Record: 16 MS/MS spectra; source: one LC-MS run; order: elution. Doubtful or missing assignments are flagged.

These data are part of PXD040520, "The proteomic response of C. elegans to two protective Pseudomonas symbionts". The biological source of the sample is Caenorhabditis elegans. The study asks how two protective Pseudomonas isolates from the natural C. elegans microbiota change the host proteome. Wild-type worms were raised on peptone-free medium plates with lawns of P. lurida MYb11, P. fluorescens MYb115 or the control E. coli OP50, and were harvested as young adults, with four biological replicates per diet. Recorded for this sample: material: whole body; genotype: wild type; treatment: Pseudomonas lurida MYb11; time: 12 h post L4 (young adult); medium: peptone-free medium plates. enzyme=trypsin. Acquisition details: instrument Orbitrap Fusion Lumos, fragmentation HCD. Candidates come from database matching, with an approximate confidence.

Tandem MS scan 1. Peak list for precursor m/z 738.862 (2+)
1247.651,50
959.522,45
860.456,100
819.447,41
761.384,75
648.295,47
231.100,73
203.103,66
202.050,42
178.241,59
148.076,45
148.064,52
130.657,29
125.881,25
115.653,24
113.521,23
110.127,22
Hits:
1) TEADTVVLNNN(deam)GTK (confidence 55%)
2) TEADTVVLNN(deam)NGTK (confidence 15%)
3) TEADTVVLN(deam)NNGTK (confidence 15%)
Marked peaks for the leading candidate:
- y6, 648.295
- y7, 761.384
- y8, 860.456
- y9, 959.522
- b2, 231.100
- a2, 203.103

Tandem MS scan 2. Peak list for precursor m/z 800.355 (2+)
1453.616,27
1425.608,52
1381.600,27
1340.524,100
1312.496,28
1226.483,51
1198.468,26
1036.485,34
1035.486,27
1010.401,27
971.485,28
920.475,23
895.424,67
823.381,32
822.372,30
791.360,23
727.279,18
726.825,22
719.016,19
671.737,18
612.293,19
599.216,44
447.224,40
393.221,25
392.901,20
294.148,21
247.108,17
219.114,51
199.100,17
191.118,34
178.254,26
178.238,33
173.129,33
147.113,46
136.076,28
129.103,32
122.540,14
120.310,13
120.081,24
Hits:
1) FAENDQPWSENIK with a sodium ion in place of a proton (+21.982 Da); the site is not settled (confidence 90%)
Marked peaks:
- y1, 147.113
- y11, 1381.600
- y12²⁺, 726.825
- b2, 219.114
- b5, 599.216
- b6, 727.279
- b8, 1010.401
- b10, 1226.483
- b11, 1340.524
- b12, 1453.616
- y1-H2O, 129.103
- a2, 191.118
- a12, 1425.608
- prec-H2O²⁺, 791.360
- F immonium, 120.081

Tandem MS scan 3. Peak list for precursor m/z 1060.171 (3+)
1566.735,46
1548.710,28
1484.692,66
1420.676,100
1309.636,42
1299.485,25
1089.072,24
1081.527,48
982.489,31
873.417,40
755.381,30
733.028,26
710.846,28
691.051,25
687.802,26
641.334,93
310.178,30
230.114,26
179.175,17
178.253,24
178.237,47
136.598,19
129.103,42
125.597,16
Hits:
1) SAATLDAHSQVLDEQKPM(ox)EEQVNPSFYK (confidence 85%)
2) SAATLDAHSQVLDEQKP(ox)MEEQVNPSFYK (confidence 5%)
Marked peaks for the leading candidate:
- y2, 310.178
- y5, 641.334
- y6, 755.381
- y8, 982.489
- y12, 1484.692
- b3, 230.114
- b11, 1081.527
- b13, 1309.636
- b15, 1566.735
- y1-H2O, 129.103
- b14-H2O, 1420.676
- b14-H2O²⁺, 710.846
- b15-H2O, 1548.710

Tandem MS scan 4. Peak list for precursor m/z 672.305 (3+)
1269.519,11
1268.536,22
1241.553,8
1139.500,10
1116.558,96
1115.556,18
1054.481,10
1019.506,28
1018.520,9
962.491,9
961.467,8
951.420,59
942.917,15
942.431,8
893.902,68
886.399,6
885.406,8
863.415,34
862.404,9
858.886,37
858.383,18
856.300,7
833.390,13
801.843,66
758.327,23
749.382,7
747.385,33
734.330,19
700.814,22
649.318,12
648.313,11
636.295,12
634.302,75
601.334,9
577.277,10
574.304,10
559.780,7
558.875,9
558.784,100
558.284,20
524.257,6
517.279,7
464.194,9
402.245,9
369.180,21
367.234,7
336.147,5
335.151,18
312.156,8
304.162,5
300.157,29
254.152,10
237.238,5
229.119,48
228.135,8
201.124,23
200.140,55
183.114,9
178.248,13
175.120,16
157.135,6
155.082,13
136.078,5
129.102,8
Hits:
1) IDALSDESATNEIGIEC(cam)R, carrying a sodium ion in place of a proton (+21.982 Da) at an undetermined site (confidence 90%)
Marked peaks:
- y1, 175.120
- y2, 335.151
- y3, 464.194
- y4, 577.277
- y5, 634.302
- y6, 747.385
- y11²⁺, 636.295
- y12²⁺, 700.814
- y13²⁺, 758.327
- y14²⁺, 801.843
- y15²⁺, 858.383
- y16²⁺, 893.902
- y17²⁺, 951.420
- b2, 229.119
- b3, 300.157
- b12, 1268.536
- a2, 201.124
- y15²⁺ isotope, 858.886

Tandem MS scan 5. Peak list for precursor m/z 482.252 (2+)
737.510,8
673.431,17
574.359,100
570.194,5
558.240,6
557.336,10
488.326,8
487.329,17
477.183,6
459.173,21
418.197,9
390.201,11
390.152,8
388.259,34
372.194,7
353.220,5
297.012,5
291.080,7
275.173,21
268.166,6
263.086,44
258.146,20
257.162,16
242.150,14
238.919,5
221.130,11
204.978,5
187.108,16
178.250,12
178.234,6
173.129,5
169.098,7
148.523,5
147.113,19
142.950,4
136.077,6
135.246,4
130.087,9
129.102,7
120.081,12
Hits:
1) C(pyrocam)FVSVIQK (confidence 75%)
Marked peaks:
- y1, 147.113
- y2, 275.173
- y3, 388.259
- y4, 487.329
- y5, 574.359
- y6, 673.431
- b2, 291.080
- b3, 390.152
- b4, 477.183
- y1-H2O, 129.102
- y1-NH3, 130.087
- y2-H2O, 257.162
- y2-NH3, 258.146
- y5-NH3, 557.336
- b4-H2O, 459.173
- b5-H2O, 558.240
- a2, 263.086
- internal VS-H2O, 169.098
- internal VS, 187.108
- internal IQ, 242.150
- F immonium, 120.081

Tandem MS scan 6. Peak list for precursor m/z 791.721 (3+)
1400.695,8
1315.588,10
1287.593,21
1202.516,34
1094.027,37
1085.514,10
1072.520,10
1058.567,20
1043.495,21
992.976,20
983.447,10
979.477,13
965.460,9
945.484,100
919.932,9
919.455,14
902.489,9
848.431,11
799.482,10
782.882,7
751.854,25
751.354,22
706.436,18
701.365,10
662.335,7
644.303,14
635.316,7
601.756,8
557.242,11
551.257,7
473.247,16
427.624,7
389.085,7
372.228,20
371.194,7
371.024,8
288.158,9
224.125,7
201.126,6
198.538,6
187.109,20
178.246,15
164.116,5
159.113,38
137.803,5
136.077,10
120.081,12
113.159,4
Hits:
1) SVTTFNTLGENILPFSQNPQK with a potassium ion in place of a proton (+37.956 Da) (unlocalised) (confidence 90%)
Marked peaks:
- y3, 372.228
- y6, 701.365
- y7, 848.431
- y8, 945.484
- y8²⁺, 473.247
- y9, 1058.567
- y16²⁺, 919.455
- y17²⁺, 992.976
- y18²⁺, 1043.495
- y19²⁺, 1094.027
- b2, 187.109
- b3, 288.158
- b7, 751.354
- b11, 1202.516
- b12, 1315.588
- y19-NH3²⁺, 1085.514
- b4-H2O, 371.194
- a2, 159.113
- internal VT, 201.126
- F immonium, 120.081

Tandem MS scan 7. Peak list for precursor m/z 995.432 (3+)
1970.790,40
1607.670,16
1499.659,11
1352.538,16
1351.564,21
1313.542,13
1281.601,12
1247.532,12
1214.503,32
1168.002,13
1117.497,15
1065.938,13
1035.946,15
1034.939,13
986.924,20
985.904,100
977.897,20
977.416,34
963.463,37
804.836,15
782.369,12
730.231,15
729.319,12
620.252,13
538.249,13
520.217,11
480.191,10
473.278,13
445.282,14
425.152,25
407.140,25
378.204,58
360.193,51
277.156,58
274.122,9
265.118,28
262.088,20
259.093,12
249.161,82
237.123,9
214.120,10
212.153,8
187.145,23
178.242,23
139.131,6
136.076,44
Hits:
1) LYTLC(cam)TYVPC(cam)TNFHGLTNVNVDSEE + a potassium ion in place of a proton (+37.956 Da) (site open) (confidence 40%)
Marked peaks:
- y6, 730.231
- y11, 1214.503
- y12, 1351.564
- y17, 1970.790
- y17²⁺, 985.904
- y21²⁺, 1247.532
- b2, 277.156
- b3, 378.204
- y2-H2O, 259.093
- b3-H2O, 360.193
- b4-H2O, 473.278
- a2, 249.161
- internal NV, 214.120
- internal YT-CO, 237.123
- internal C(cam)T, 262.088
- internal YT, 265.118
- internal LC(cam), 274.122
- internal C(cam)TY-H2O, 407.140
- internal C(cam)TY, 425.152
- internal PC(cam)TNF, 620.252
- Y immonium, 136.076

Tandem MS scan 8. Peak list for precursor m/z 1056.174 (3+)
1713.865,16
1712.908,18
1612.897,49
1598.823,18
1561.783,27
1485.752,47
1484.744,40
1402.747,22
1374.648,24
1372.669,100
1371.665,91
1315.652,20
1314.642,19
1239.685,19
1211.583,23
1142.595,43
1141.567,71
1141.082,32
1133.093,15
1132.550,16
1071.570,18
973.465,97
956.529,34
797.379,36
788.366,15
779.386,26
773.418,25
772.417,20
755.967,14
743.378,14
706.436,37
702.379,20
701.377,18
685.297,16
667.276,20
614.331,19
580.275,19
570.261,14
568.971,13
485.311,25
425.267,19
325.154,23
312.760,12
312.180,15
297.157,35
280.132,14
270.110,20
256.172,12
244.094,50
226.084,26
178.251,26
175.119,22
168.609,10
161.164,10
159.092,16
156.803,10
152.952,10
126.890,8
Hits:
1) ENVEN(deam)GAGLPGDATQNLIGGDADALAFEIHR via the M+1 peak (confidence 45%)
2) ENVENGAGLPGDATQN(deam)LIGGDADALAFEIHR via the M+1 peak (confidence 30%)
3) ENVENGAGLPGDATQ(deam)NLIGGDADALAFEIHR via the M+1 peak (confidence 10%)
Marked peaks for the leading candidate:
- y1, 175.119
- y2, 312.180
- y3, 425.267
- y5, 701.377
- y6, 772.417
- y8, 956.529
- y9, 1071.570
- y10, 1142.595
- y12, 1314.642
- y13, 1371.665
- y14, 1484.744
- y22²⁺, 1141.082
- b2, 244.094
- y22-NH3²⁺, 1132.550
- b2-H2O, 226.084
- b3-H2O, 325.154
- internal PGD, 270.110
- y5 isotope, 702.379
- y6 isotope, 773.418
- y12 isotope, 1315.652
- y13 isotope, 1372.669
- y14 isotope, 1485.752

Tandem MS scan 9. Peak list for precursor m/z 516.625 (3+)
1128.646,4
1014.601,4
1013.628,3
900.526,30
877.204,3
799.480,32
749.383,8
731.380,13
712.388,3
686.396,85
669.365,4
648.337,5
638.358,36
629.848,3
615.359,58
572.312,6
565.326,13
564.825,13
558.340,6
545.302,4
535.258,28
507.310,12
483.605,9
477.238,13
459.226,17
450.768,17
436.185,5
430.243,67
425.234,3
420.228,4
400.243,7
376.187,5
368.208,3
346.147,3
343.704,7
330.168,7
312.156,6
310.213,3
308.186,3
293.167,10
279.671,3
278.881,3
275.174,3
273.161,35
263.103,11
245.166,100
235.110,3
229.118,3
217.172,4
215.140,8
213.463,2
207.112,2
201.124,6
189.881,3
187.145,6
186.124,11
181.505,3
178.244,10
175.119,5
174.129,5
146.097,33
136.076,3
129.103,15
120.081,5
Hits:
1) (+26)-VFFDITIAGKPTGR (confidence 85%)
Marked peaks:
- y1, 175.119
- y4, 430.243
- y5, 558.340
- y5²⁺, 279.671
- y6, 615.359
- y6²⁺, 308.186
- y7, 686.396
- y7²⁺, 343.704
- y8, 799.480
- y8²⁺, 400.243
- y9, 900.526
- y9²⁺, 450.768
- y10²⁺, 507.310
- y11, 1128.646
- y11²⁺, 564.825
- y12²⁺, 638.358
- b2, 273.161
- b3, 420.228
- b4, 535.258
- b5, 648.337
- b6, 749.383
- y4-NH3²⁺, 207.112
- y7-NH3, 669.365
- y12-NH3²⁺, 629.848
- b6-H2O, 731.380
- a2, 245.166
- internal GK, 186.124
- internal IT-CO, 187.145
- internal DI-CO, 201.124
- internal IT, 215.140
- internal DI, 229.118
- internal FD-CO, 235.110
- internal FD, 263.103
- internal DIT-H2O, 312.156
- internal DIT, 330.168
- internal FDI, 376.187
- internal FDIT, 477.238
- F immonium, 120.081
- y11²⁺ isotope, 565.326

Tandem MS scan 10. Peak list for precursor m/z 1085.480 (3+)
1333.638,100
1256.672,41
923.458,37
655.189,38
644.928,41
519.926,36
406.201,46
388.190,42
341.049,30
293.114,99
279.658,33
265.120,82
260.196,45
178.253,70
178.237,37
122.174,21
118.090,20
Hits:
1) EYILMSIEDGFC(cam)SLM(ox)DPESC(cam)ELKDDLK via the M+1 peak (confidence 30%)
2) EYILM(ox)SIEDGFC(cam)SLMDPESC(cam)ELKDDLK via the M+1 peak (confidence 25%)
Marked peaks for the leading candidate:
- y2, 260.196
- y11, 1333.638
- b2, 293.114
- b3, 406.201
- b3-H2O, 388.190
- a2, 265.120

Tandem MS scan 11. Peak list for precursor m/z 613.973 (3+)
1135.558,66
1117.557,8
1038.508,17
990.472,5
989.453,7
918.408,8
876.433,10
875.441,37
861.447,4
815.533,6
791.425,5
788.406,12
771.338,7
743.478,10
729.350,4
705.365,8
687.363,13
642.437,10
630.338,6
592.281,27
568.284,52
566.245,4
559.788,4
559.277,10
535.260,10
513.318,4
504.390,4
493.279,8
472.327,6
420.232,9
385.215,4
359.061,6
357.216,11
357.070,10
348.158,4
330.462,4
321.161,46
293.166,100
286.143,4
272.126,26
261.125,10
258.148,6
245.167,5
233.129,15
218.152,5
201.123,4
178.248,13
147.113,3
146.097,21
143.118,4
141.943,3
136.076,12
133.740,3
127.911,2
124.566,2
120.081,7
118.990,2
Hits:
1) (+26)-FFVDGLPYSTGHGAFAK (confidence 90%)
Marked peaks:
- y1, 147.113
- y2, 218.152
- y5, 493.279
- y6, 630.338
- y7, 687.363
- y8, 788.406
- y9, 875.441
- y10, 1038.508
- y11, 1135.558
- y11²⁺, 568.284
- b2, 321.161
- b3, 420.232
- b4, 535.260
- b5, 592.281
- b6, 705.365
- y2-NH3, 201.123
- y11-H2O, 1117.557
- y11-H2O²⁺, 559.277
- b14-H2O²⁺, 729.350
- a1, 146.097
- a2, 293.166
- internal PY-CO, 233.129
- internal PY, 261.125
- internal VDG, 272.126
- internal DGL, 286.143
- internal PYS, 348.158
- F immonium, 120.081
- Y immonium, 136.076

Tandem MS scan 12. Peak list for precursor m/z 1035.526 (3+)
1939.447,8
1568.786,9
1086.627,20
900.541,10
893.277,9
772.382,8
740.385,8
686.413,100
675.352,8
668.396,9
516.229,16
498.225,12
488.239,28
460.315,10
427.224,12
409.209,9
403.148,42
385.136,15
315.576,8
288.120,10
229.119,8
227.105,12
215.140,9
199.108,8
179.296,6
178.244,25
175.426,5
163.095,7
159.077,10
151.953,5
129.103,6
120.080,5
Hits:
1) TGEDIIGGPLFYHNTDTSVWTIPELSLK via the M+1 peak (confidence 90%)
Marked peaks:
- y4, 460.315
- y6, 686.413
- y8, 900.541
- y9, 1086.627
- b2, 159.077
- b3, 288.120
- b4, 403.148
- b5, 516.229
- y1-H2O, 129.103
- y6-H2O, 668.396
- b4-H2O, 385.136
- b5-H2O, 498.225
- a5, 488.239
- internal PE-CO, 199.108
- internal TI, 215.140
- internal PE, 227.105
- internal DI, 229.119
- internal PELS, 427.224
- internal PLFYHN, 772.382
- F immonium, 120.080

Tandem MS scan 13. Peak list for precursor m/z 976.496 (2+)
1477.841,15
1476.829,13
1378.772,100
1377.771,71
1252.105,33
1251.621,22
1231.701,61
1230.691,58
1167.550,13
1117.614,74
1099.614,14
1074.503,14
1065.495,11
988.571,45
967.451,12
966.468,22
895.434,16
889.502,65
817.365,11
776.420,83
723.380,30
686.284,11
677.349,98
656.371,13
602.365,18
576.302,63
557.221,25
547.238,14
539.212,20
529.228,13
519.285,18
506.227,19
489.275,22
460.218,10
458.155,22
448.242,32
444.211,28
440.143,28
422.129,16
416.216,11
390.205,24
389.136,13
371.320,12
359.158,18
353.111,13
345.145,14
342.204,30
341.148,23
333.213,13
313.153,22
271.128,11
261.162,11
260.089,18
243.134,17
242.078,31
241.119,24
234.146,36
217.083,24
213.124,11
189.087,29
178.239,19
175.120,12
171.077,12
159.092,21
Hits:
1) SEN(deam)GSVFLEVIVTGADVSK (confidence 90%)
Marked peaks:
- y2, 234.146
- y3, 333.213
- y4, 448.242
- y5, 519.285
- y6, 576.302
- y7, 677.349
- y8, 776.420
- y9, 889.502
- y10, 988.571
- y11, 1117.614
- y12, 1230.691
- y13, 1377.771
- y14, 1476.829
- b2, 217.083
- b4, 389.136
- y11-H2O, 1099.614
- b5-H2O, 458.155
- b6-H2O, 557.221
- a2, 189.087
- internal N(deam)GS-H2O, 242.078
- internal LE, 243.134
- internal N(deam)GS, 260.089
- internal FL, 261.162
- internal LEV, 342.204
- internal TGAD, 345.145
- internal N(deam)GSV, 359.158
- internal FLE, 390.205
- internal VFLE, 489.275
- y12 isotope, 1231.701
- y13 isotope, 1378.772
- y14 isotope, 1477.841

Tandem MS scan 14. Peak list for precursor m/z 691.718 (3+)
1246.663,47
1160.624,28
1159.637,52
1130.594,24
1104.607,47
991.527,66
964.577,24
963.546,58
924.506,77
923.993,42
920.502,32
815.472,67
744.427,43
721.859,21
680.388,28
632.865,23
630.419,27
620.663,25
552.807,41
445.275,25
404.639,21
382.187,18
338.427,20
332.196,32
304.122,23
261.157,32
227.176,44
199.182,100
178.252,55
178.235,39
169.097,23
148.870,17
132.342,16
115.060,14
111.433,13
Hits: not identified

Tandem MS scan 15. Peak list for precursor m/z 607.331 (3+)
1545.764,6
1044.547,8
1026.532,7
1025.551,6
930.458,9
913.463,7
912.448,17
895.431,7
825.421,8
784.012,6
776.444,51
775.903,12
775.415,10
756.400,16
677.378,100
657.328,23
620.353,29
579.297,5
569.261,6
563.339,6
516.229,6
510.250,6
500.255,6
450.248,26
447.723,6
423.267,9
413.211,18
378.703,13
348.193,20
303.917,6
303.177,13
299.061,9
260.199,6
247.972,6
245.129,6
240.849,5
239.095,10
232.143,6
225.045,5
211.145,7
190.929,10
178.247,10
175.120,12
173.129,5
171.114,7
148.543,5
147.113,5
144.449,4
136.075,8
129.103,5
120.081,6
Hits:
1) SPDLPFVSSIVGGLFAGR via the M+1 peak (confidence 98%)
Marked peaks:
- y1, 175.120
- y2, 232.143
- y3, 303.177
- y4, 450.248
- y5, 563.339
- y6, 620.353
- y7, 677.378
- y8, 776.444
- b4, 413.211
- b5, 510.250
- b6, 657.328
- b7, 756.400
- b9, 930.458
- b8-H2O, 825.421
- b9-H2O, 912.448
- internal GL, 171.114
- internal LP, 211.145
- internal PF, 245.129
- F immonium, 120.081

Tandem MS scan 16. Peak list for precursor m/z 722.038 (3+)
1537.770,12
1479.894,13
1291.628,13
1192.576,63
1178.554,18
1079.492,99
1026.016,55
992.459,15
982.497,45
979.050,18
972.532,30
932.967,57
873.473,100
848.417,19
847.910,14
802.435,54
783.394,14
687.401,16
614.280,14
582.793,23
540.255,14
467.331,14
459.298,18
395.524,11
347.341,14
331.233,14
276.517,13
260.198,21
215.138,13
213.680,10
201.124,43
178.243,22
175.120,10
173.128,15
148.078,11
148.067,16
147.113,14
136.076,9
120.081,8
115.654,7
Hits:
1) ISVGIEDLDDLVADLDQALK and a sodium ion in place of a proton (+21.982 Da), position not fixed by the fragments (confidence 90%)
Marked peaks:
- y1, 147.113
- y2, 260.198
- y3, 331.233
- y4, 459.298
- y6, 687.401
- y7, 802.435
- y8, 873.473
- y9, 972.532
- y14²⁺, 783.394
- y15²⁺, 847.910
- y17²⁺, 932.967
- y18²⁺, 982.497
- y19²⁺, 1026.016
- b2, 201.124
- b10, 1079.492
- b11, 1192.576
- b12, 1291.628
- a2, 173.128
- y15²⁺ isotope, 848.417